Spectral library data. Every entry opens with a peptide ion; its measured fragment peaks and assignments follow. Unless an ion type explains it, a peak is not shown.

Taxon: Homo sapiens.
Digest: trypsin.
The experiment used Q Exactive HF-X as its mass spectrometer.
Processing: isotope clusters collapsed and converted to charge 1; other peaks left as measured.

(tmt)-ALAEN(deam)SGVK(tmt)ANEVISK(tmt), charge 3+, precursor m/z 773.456
230.171 : 65 [cleaved tag]
273.213 : 10 [a(1)]
301.208 : 26 [b(1)]
376.277 : 11 [y(1)]
386.297 : 4 [a(2)]
414.292 : 17 [b(2)]
457.334 : 2 [a(3)]
463.309 : 19 [y(2)]
485.330 : 12 [b(3)]
576.393 : 13 [y(3)]
586.378 : 3 [a(4)]
601.389 : 3 [internal SGVK(tmt)]
614.372 : 13 [b(4)]
675.462 : 8 [y(4)]
729.400 : 34 [b(5)]
804.505 : 4 [y(5)]
816.432 : 3 [b(6)]
918.549 : 6 [y(6)]
972.520 : 2 [b(8)]
989.589 : 7 [y(7)]
1301.786 : 3 [a(9)]
1329.781 : 10 [b(9)]
1346.844 : 8 [y(8)]
1400.818 : 5 [b(10)]
1502.937 : 5 [y(10)]
1514.858 : 6 [b(11)]
1571.949 : 4 [y(11)-H2O]
1589.967 : 48 [y(11)]
1615.908 : 6 [a(12)]
1643.905 : 17 [b(12)]
1704.994 : 11 [y(12)]
1714.981 : 3 [a(13)]
1742.974 : 9 [b(13)]
1834.038 : 4 [y(13)]
1856.058 : 4 [b(14)]
1905.075 : 7 [y(14)]
2018.159 : 5 [y(15)]
2318.362 : 100 [parent]
Certainty: very strong, 99%

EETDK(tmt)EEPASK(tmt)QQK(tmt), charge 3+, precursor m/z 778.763
230.171 : 21 [cleaved tag]
259.093 : 2 [b(2)]
376.277 : 6 [y(1)]
504.336 : 4 [y(2)]
615.368 : 1 [y(3)-NH3]
616.353 : 1 [internal K(tmt)EE]
632.395 : 4 [y(3)]
742.929 : 1 [y(9)-H2O²⁺]
751.936 : 2 [y(9)²⁺]
832.426 : 3 [b(5)]
933.475 : 1 [a(6)]
961.471 : 4 [b(6)]
989.654 : 2 [y(4)]
1062.517 : 2 [a(7)]
1076.686 : 5 [y(5)]
1090.512 : 5 [b(7)]
1244.776 : 24 [y(7)]
1258.603 : 1 [b(9)]
1355.806 : 1 [y(8)-H2O]
1373.818 : 5 [y(8)]
1830.952 : 3 [b(12)]
1860.120 : 25 [y(10)]
1959.014 : 2 [b(13)]
2076.195 : 5 [y(12)]
2205.236 : 4 [y(13)]
2334.282 : 100 [parent]
Certainty: very strong, 99%

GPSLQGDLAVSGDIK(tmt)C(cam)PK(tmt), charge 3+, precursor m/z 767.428
101.071 : 11 [Imm-Q]
155.082 : 43 [b(2)]
157.098 : 7 [internal PS-CO]
167.082 : 12 [internal PS-H2O]
173.129 : 8 [internal SL-CO]
185.093 : 9 [internal PS]
201.124 : 7 [internal SL]
224.104 : 47 [b(3)-H2O]
230.171 : 85 [cleaved tag]
242.114 : 73 [b(3)]
242.150 : 8 [internal LQ]
286.141 : 19 [internal GDL]
301.115 : 14 [internal QGD]
327.204 : 27 [a(4)]
337.188 : 18 [b(4)-H2O]
355.199 : 8 [b(4)]
357.178 : 15 [internal GDLA]
376.277 : 25 [y(1)]
414.201 : 6 [internal LQGD]
473.330 : 53 [y(2)]
633.361 : 25 [y(3)]
990.624 : 10 [y(4)]
1103.704 : 95 [y(5)]
1218.733 : 5 [y(6)]
1275.752 : 35 [y(7)]
1362.786 : 100 [y(8)]
1461.853 : 67 [y(9)]
1645.976 : 45 [y(11)]
1761.002 : 17 [y(12)]
1818.026 : 72 [y(13)]
1929.060 : 24 [y(14)-NH3]
1946.085 : 22 [y(14)]
Certainty: very strong, 99%

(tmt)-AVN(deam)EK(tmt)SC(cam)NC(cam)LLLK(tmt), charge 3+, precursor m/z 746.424
230.171 : 100 [cleaved tag]
273.213 : 13 [a(1)]
301.208 : 31 [b(1)]
372.282 : 4 [a(2)]
376.277 : 45 [y(1)]
400.277 : 12 [b(2)]
489.362 : 30 [y(2)]
515.304 : 29 [b(3)]
602.445 : 19 [y(3)]
644.345 : 5 [b(4)]
715.530 : 8 [y(4)]
875.560 : 9 [y(5)]
973.612 : 6 [a(5)]
1001.607 : 6 [b(5)]
1149.636 : 4 [y(7)]
1236.664 : 5 [y(8)]
1362.712 : 24 [b(8)]
1494.748 : 25 [a(9)]
1522.745 : 31 [b(9)]
1607.834 : 16 [a(10)]
1635.828 : 29 [b(10)]
1705.955 : 5 [y(10)-NH3]
1722.969 : 17 [y(10)]
1748.911 : 24 [b(11)]
1837.996 : 6 [y(11)]
1861.996 : 9 [b(12)]
Certainty: very strong, 99%